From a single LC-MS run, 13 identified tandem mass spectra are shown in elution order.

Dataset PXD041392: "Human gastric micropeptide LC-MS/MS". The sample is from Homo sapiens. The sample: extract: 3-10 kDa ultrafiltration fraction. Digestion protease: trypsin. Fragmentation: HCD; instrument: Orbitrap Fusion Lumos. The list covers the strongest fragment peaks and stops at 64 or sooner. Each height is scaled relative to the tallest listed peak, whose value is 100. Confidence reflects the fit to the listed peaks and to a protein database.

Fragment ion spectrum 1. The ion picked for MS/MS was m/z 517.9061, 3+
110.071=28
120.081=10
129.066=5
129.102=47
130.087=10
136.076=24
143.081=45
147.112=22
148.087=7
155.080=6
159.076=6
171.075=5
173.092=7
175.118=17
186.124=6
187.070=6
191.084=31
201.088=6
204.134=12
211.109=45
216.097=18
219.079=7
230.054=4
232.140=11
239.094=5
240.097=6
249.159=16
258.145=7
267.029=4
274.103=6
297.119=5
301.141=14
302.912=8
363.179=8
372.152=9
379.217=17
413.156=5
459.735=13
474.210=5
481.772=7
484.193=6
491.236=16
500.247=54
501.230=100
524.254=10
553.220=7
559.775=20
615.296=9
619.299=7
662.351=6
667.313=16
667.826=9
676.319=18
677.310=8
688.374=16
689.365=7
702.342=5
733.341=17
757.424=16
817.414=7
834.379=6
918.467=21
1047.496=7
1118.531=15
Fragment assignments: [(175.118, "y1"), (688.374, "y6"), (817.414, "y7"), (918.467, "y8"), (459.735, "y8^2+"), (1047.496, "y9"), (524.254, "y9^2+"), (1118.531, "y10"), (559.775, "y10^2+"), (667.313, "y12^2+"), (219.079, "b2"), (615.296, "y11-NH3^2+"), (191.084, "a2")]
Peptide call: SMSQAETEGAKQER
Estimated confidence: confident, 99%
Runners-up: none close

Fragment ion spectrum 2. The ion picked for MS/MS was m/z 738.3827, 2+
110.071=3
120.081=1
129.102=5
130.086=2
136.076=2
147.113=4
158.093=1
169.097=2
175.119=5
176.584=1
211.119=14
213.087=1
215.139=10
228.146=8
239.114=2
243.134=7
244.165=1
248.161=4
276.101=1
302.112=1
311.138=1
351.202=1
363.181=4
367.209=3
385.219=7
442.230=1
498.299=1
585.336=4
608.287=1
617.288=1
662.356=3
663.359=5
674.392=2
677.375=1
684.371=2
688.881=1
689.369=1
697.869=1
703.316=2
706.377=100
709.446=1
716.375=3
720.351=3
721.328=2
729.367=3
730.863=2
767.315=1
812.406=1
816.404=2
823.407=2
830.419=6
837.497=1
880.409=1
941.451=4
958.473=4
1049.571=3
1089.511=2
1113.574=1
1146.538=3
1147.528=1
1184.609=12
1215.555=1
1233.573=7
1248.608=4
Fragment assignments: [(175.119, "y1"), (363.181, "y3"), (767.315, "y7"), (880.409, "y8"), (1248.608, "y12"), (228.146, "b2"), (837.497, "b9"), (1113.574, "b11"), (158.093, "y1-NH3"), (703.316, "y7-CH4SO"), (816.404, "y8-CH4SO"), (1184.609, "y12-CH4SO"), (211.119, "b2-NH3"), (1049.571, "b11-CH4SO"), (706.377, "prec-CH4SO^2+"), (729.367, "prec-H2O^2+")]
Peptide call: ARPATVLGAM[+15.9949]EMGR
Estimated confidence: probable, 90%
Runners-up: none close

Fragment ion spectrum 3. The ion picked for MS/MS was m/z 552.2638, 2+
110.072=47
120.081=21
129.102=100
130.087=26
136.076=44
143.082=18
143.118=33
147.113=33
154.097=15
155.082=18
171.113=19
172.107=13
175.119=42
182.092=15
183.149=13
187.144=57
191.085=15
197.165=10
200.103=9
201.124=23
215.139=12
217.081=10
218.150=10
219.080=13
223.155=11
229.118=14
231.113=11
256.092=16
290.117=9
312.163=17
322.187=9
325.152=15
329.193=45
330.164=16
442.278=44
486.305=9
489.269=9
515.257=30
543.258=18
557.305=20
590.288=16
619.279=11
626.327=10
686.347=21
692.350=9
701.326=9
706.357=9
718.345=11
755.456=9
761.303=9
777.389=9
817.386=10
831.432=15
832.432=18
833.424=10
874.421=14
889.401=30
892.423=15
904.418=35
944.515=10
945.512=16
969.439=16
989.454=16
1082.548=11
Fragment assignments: [(175.119, "y1"), (329.193, "y3"), (442.278, "y4"), (557.305, "y5"), (686.347, "y6"), (817.386, "y7"), (904.418, "y8"), (200.103, "b2"), (312.163, "y3-NH3"), (182.092, "b2-H2O"), (172.107, "a2"), (543.258, "prec-H2O^2+"), (290.117, "internal ASM")]
Peptide call: QASMEDIPGR
Estimated confidence: confident, 99%
Runners-up: none close

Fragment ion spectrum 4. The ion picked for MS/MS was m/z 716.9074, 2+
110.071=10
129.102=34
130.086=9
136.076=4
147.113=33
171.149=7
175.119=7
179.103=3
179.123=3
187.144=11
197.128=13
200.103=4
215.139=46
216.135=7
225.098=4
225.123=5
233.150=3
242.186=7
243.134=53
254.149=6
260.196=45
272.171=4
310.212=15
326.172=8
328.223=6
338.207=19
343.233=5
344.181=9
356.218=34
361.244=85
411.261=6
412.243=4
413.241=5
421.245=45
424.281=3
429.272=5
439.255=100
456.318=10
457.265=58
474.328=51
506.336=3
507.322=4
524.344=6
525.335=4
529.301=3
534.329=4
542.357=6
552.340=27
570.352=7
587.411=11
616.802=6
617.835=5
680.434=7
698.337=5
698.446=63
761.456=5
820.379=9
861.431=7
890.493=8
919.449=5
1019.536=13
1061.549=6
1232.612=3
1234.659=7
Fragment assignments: [(175.119, "y1"), (761.456, "y7"), (890.493, "y8"), (1019.536, "y9"), (1234.659, "y11"), (617.835, "y11^2+"), (171.149, "a2")]
Peptide call: VVSKEESIVSSLR
Estimated confidence: probable, 90%
Runners-up: none close

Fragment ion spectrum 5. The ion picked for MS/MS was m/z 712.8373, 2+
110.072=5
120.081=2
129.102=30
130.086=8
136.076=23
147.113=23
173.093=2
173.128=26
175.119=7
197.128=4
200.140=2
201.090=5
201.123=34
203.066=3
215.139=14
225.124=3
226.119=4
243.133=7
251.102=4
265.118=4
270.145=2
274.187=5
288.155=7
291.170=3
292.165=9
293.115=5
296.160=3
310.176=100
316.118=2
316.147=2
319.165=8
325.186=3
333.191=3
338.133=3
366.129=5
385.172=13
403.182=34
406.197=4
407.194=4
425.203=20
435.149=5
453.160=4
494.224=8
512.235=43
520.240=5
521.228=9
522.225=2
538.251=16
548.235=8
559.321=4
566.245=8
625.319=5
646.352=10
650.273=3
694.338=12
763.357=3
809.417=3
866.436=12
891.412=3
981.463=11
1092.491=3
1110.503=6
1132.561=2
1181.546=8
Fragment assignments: [(175.119, "y1"), (521.228, "y5"), (650.273, "y6"), (763.357, "y7"), (891.412, "y8"), (1132.561, "y10"), (293.115, "b2"), (406.197, "b3"), (265.118, "a2"), (136.076, "immonium Y")]
Peptide call: YELQQLEGSSDR
Estimated confidence: probable, 90%
Runners-up: none close
Further peaks fit a co-eluting peptide: ELAEDGYSGVEVR (2+), giving b2 243.133, y2 274.187, y5 559.321, y6 646.352, y7 809.417, y8 866.436, y9 981.463, y10 1110.503, y11 1181.546

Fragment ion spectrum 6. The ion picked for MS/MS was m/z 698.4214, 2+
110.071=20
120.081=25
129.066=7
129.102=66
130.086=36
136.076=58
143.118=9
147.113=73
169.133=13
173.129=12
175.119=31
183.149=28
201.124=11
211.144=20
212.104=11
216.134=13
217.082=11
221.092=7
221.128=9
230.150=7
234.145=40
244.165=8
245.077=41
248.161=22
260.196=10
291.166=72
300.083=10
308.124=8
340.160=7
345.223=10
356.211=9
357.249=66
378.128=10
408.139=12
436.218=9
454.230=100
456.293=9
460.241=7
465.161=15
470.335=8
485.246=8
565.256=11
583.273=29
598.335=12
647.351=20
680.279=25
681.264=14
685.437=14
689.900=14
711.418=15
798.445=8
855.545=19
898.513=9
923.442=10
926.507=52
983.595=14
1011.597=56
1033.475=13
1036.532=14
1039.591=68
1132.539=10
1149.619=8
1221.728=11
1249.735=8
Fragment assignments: [(147.113, "y1"), (260.196, "y2"), (357.249, "y3"), (470.335, "y4"), (685.437, "y6"), (456.293, "y8^2+"), (485.246, "b4"), (598.335, "b5"), (711.418, "b6"), (356.211, "b6^2+"), (798.445, "b7"), (926.507, "b8"), (1039.591, "b9"), (1249.735, "b11"), (129.102, "y1-H2O"), (130.086, "y1-NH3"), (1221.728, "y11-H2O"), (898.513, "a8"), (1011.597, "a9"), (689.900, "prec-NH3^2+")]
Peptide call: RAQEILSQLPIK
Estimated confidence: confident, 99%
Runners-up: none close

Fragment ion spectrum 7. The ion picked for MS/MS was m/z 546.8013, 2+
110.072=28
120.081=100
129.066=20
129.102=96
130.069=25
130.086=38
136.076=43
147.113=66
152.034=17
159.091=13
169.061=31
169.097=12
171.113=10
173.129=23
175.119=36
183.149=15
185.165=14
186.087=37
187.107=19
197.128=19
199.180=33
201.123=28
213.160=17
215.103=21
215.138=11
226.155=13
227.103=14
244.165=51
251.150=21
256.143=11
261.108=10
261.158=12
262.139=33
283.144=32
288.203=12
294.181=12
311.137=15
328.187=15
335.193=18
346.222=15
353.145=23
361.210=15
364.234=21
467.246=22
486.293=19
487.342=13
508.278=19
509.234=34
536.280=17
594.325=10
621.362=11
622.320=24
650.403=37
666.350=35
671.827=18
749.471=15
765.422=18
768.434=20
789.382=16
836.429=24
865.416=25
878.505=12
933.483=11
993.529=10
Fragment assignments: [(147.113, "y1"), (335.193, "y3"), (666.350, "y6"), (765.422, "y7"), (878.505, "y8"), (993.529, "y9"), (215.103, "b2"), (328.187, "b3"), (129.102, "y1-H2O"), (130.086, "y1-NH3"), (187.107, "a2")]
Peptide call: VDLVTMVTSK
Estimated confidence: confident, 99%
Runners-up: none close
Further peaks fit a co-eluting peptide: GQLSDDEKFLFVDK (3+), giving b2 186.087, y2 262.139, y3 361.210, y4 508.278, y5 621.362, y6 768.434

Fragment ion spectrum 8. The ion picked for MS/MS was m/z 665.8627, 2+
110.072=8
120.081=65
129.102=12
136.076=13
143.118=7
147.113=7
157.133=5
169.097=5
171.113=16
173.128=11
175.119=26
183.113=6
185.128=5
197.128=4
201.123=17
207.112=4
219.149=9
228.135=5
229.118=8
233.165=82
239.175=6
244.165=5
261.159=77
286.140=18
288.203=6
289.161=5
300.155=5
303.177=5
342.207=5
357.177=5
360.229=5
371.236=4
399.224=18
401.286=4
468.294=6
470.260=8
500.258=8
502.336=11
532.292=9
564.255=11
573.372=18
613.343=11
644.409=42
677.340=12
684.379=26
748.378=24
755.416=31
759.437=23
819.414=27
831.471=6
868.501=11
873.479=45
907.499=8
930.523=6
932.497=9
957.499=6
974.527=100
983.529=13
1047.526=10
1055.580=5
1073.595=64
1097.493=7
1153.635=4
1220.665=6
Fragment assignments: [(175.119, "y1"), (303.177, "y2"), (564.255, "y4"), (677.340, "y5"), (748.378, "y6"), (819.414, "y7"), (932.497, "y8"), (1047.526, "y9"), (171.113, "b2"), (399.224, "b4"), (500.258, "y4-CH4SO"), (613.343, "y5-CH4SO"), (684.379, "y6-CH4SO"), (755.416, "y7-CH4SO"), (868.501, "y8-CH4SO"), (983.529, "y9-CH4SO"), (1153.635, "y11-CH4SO"), (143.118, "a2")]
Peptide call: IGLDLAALNM[+15.9949]QR
Estimated confidence: confident, 99%
Runners-up: none close

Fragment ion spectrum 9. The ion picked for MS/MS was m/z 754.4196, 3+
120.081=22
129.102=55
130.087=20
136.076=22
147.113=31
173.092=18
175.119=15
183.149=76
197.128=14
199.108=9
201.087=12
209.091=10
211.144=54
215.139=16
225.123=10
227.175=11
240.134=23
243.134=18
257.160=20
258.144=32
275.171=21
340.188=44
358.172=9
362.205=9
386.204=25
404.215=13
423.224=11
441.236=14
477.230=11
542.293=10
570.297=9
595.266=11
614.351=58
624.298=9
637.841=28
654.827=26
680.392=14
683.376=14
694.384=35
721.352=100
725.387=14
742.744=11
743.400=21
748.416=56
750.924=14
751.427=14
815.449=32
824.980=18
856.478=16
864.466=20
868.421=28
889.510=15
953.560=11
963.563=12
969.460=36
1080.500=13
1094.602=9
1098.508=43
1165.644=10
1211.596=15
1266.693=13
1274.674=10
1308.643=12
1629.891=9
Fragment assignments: [(147.113, "y1"), (275.171, "y2"), (404.215, "y3"), (614.351, "y5"), (743.400, "y6"), (856.478, "y7"), (824.980, "y14^2+"), (889.510, "y15^2+"), (953.560, "y16^2+"), (129.102, "y1-H2O"), (130.087, "y1-NH3"), (257.160, "y2-H2O"), (258.144, "y2-NH3"), (386.204, "y3-H2O"), (725.387, "y6-H2O"), (209.091, "b2-H2O"), (595.266, "b5-H2O"), (1274.674, "b11-H2O"), (637.841, "b11-H2O^2+"), (694.384, "b12-H2O^2+"), (750.924, "b13-H2O^2+"), (1629.891, "b14-H2O"), (815.449, "b14-H2O^2+"), (199.108, "a2"), (748.416, "prec-H2O^3+"), (340.188, "internal LEP"), (751.427, "b13-H2O^2+ 13C")]
Peptide call: EPEKEIRPALELLEPIEQK
Estimated confidence: confident, 99%
Runners-up: none close

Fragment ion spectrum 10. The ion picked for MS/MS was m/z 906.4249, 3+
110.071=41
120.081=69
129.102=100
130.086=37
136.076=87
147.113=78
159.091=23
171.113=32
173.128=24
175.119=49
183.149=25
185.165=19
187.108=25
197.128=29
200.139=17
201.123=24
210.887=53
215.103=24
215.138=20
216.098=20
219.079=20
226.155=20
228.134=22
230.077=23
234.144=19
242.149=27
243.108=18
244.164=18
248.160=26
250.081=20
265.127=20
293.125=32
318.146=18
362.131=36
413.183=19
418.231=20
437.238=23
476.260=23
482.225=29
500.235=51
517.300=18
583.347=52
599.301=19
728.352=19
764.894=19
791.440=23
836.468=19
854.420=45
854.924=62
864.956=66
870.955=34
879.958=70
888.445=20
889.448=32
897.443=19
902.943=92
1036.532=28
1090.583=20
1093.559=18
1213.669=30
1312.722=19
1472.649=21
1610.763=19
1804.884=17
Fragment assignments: [(147.113, "y1"), (1610.763, "y13"), (854.420, "y14^2+"), (1804.884, "y15"), (902.943, "y15^2+"), (215.103, "b2"), (129.102, "y1-H2O"), (130.086, "y1-NH3"), (187.108, "a2"), (242.149, "internal AGL"), (318.146, "internal VM[+15.9949]A"), (110.071, "immonium H"), (136.076, "immonium Y"), (159.091, "immonium W"), (854.924, "y14^2+ 13C")]
Peptide call: DVM[+15.9949]AGLM[+15.9949]YPPPLYDAHELWHAMK
Estimated confidence: probable, 90%
Runners-up: none close

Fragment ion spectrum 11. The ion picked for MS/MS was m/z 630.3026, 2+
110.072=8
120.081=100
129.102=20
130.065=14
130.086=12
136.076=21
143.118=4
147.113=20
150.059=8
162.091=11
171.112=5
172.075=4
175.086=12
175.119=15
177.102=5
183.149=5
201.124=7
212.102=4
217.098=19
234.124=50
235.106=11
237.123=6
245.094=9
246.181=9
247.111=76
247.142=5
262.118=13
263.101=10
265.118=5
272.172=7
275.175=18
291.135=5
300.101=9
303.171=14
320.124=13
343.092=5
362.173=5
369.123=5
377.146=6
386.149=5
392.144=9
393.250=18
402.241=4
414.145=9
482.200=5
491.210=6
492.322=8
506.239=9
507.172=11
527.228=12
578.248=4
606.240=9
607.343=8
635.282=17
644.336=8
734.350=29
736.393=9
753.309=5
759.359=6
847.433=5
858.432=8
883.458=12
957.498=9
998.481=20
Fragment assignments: [(147.113, "y1"), (246.181, "y2"), (393.250, "y3"), (492.322, "y4"), (607.343, "y5"), (736.393, "y6"), (883.458, "y7"), (998.481, "y8"), (262.118, "b2"), (377.146, "b3"), (129.102, "y1-H2O"), (130.086, "y1-NH3"), (245.094, "b2-NH3"), (234.124, "a2"), (362.173, "internal DVF"), (392.144, "internal DFE"), (507.172, "internal DFED"), (120.081, "immonium F")]
Peptide call: NFDFEDVFVK
Estimated confidence: confident, 99%
Runners-up: none close

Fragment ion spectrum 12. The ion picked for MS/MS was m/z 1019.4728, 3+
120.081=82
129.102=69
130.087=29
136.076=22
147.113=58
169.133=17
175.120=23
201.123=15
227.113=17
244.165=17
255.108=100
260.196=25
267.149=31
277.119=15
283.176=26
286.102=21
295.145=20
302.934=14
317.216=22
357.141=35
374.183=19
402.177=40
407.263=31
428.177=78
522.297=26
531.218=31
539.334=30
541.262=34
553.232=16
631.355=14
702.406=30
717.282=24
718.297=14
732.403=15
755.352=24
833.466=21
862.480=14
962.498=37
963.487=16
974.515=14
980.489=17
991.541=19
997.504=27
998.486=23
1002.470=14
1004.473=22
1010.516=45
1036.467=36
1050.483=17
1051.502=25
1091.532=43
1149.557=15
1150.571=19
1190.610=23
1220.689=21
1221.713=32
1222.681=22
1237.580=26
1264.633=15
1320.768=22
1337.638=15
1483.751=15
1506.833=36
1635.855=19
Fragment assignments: [(147.113, "y1"), (260.196, "y2"), (317.216, "y3"), (631.355, "y5"), (732.403, "y6"), (833.466, "y7"), (962.498, "y8"), (1091.532, "y9"), (1190.610, "y10"), (1337.638, "y11"), (1004.473, "y17^2+"), (295.145, "b2"), (553.232, "b4"), (129.102, "y1-H2O"), (130.087, "y1-NH3"), (267.149, "a2"), (120.081, "immonium F")]
Peptide call: FFEEVNDPAKNDALEM[+15.9949]VEETTWQGLK
Estimated confidence: confident, 99%
Runners-up: none close

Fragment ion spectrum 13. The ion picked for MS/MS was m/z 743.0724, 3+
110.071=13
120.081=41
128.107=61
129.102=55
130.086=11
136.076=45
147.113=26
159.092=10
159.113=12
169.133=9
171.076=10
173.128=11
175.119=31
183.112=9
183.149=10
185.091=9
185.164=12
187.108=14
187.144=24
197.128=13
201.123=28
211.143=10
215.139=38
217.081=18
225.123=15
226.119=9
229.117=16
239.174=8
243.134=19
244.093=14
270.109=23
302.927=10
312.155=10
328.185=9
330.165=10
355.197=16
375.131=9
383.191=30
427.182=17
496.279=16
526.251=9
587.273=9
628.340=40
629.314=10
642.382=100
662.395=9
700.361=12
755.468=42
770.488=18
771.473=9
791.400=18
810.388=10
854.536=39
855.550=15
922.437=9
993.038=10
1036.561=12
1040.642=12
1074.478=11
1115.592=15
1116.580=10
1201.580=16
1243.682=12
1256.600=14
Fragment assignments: [(147.113, "y1"), (187.144, "y3^2+"), (642.382, "y6"), (755.468, "y7"), (854.536, "y8"), (1040.642, "y10"), (244.093, "b2"), (375.131, "b3"), (1074.478, "b9"), (129.102, "y1-H2O"), (130.086, "y1-NH3"), (270.109, "internal PGD"), (312.155, "internal ELS-H2O"), (330.165, "internal ELS"), (383.191, "internal LPGD"), (496.279, "internal PGDII")]
Peptide call: ENMIDKDVELSVVLPGDIIK
Estimated confidence: probable, 90%
Runners-up: none close